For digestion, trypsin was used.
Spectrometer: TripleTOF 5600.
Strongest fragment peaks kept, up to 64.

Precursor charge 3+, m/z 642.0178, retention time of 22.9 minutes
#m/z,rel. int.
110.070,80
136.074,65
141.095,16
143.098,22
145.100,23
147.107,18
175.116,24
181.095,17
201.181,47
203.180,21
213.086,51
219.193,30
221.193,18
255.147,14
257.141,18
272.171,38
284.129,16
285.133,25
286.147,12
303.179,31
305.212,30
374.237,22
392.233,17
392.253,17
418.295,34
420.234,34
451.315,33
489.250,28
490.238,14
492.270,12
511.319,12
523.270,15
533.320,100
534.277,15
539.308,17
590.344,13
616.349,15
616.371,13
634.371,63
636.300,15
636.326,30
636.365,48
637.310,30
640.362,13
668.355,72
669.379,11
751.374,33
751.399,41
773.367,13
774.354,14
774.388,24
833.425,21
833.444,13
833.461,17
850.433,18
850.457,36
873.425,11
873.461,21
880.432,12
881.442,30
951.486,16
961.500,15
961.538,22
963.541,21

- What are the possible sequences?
  [+304.2054]-IDTPTELVDLNHPR
Reliability: 99%

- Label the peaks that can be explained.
  110.070 imm. H, 175.116 y1, 255.147 y2-NH3, 272.171 y2, 305.212 cleaved tag, 418.295 b1, 523.270 y4, 533.320 b2, 616.371 b3-H2O, 634.371 b3, 636.365 y5, 751.374 y6, 833.425 y7-NH3, 850.457 y7, 961.500 b6, 963.541 y8

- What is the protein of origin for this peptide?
  2-oxoglutarate-dependent dioxygenase DAO (Ahy_A02g007594, A0A445ECP4), residues 271 to 284; the same sequence is also encoded elsewhere (other genes: 1).

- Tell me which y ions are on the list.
  y1, y2, y4, y5, y6, y7 and y8.

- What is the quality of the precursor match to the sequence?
  Theoretical m/z = 642.0196, thus error = -2.7 ppm.